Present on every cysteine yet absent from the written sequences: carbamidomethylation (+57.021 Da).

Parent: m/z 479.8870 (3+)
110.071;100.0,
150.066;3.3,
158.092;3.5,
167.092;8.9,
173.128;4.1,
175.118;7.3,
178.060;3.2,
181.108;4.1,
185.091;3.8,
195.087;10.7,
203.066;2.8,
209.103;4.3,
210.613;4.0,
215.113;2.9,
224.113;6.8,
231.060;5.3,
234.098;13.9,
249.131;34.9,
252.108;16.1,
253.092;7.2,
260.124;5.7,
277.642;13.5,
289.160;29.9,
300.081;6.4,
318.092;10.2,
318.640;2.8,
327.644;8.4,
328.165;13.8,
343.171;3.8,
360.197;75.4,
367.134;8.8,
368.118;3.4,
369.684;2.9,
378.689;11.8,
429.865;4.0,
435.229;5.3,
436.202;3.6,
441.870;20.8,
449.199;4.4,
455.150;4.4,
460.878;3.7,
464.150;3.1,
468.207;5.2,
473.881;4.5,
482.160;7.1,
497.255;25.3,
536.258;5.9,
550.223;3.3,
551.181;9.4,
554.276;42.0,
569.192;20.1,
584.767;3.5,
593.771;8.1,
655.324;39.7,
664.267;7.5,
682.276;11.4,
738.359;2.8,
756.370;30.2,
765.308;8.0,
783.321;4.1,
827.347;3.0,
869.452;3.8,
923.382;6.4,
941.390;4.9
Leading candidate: GGHDDSLTTGHAGGR (99%)
Modifications: none
Formula: C56H88N22O23
Monoisotopic mass: 1436.6393 Da
Error: -0.1 ppm
Intensity explained: 93%
Bond coverage: 13 of 14
Fragment annotation:
110.07 → Imm-H
158.09 → y1-NH3
167.09 → GH-CO internal
175.12 → y1
181.11 → HA-CO internal
195.09 → GH internal
203.07 → DS internal
209.10 → HA internal
215.11 → y2-NH3
224.11 → a3
231.06 → DD internal
234.10 → b3-H2O
249.13 → y5²⁺
252.11 → b3
253.09 → HD internal
260.12 → TTG internal
277.64 → y6²⁺
289.16 → y3
300.08 → DDS-H2O internal
318.09 → DDS internal
328.17 → y7²⁺
343.17 → y4-NH3
360.20 → y4
367.13 → b4
368.12 → HDD internal
369.68 → y8-H2O²⁺
378.69 → y8²⁺
435.23 → y9²⁺
441.87 → y13³⁺
455.15 → HDDS internal
460.88 → y14³⁺
464.15 → b5-H2O
473.88 → p-H2O³⁺
482.16 → b5
497.26 → y5
536.26 → y11²⁺
551.18 → b6-H2O
554.28 → y6
569.19 → b6
584.77 → y12-H2O²⁺
593.77 → y12²⁺
655.32 → y7
664.27 → b7-H2O
682.28 → b7
738.36 → y8-H2O
756.37 → y8
765.31 → b8-H2O
783.32 → b8
869.45 → y9
923.38 → b10-H2O
941.39 → b10

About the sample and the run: The sample material stems from Actinia fragacea. The sample: extract: SDT buffer protein extract, trypsin digest. Peptides were generated by digestion with trypsin. Which instrument? Q Exactive HF.